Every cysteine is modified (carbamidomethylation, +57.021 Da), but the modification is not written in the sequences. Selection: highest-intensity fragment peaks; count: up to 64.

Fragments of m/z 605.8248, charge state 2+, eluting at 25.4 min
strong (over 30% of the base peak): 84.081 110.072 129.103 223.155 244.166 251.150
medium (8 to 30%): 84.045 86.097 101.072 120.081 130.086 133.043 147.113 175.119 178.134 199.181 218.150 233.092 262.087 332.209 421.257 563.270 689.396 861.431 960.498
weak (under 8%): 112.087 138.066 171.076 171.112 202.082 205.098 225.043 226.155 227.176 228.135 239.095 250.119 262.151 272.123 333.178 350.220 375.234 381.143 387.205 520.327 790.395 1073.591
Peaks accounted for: immonium E-H2O (84.045), immonium K-NH3 (84.081), immonium L/I (86.097), immonium Q (101.072), immonium H (110.072), y1-H2O (129.103), y1-NH3 (130.086), y1 (147.113), VA internal (171.112), y2 (218.150), a2 (223.155), VQ internal (228.135), b2 (251.150), b3-H2O (332.209), y3 (333.178), b3 (350.220), b4 (421.257), b5 (520.327), y5 (563.270), y7 (790.395), y8 (861.431), y9 (960.498), y10 (1073.591)
Proposed sequence: HLVAVQTEDAK [very strong, 99%]
Mods: none; Chemical formula: C52H87N15O18; Theoretical neutral mass: 1209.6354 Da; Backbone bonds with an ion: 9 of 10

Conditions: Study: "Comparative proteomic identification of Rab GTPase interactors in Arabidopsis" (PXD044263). The origin of the sample is Arabidopsis thaliana. Experimental condition: strain: Col-0; material: roots; treatment: naphthyl acetic acid; dose: 5 µM; time: 3 days after treatment (17 days growth); medium: 0.3x Murashige and Skoog, 1% sucrose, liquid; extract: anti-GFP co-immunoprecipitation of crosslinked microsomes. Digestion of the proteins employed trypsin. Measured on Q Exactive.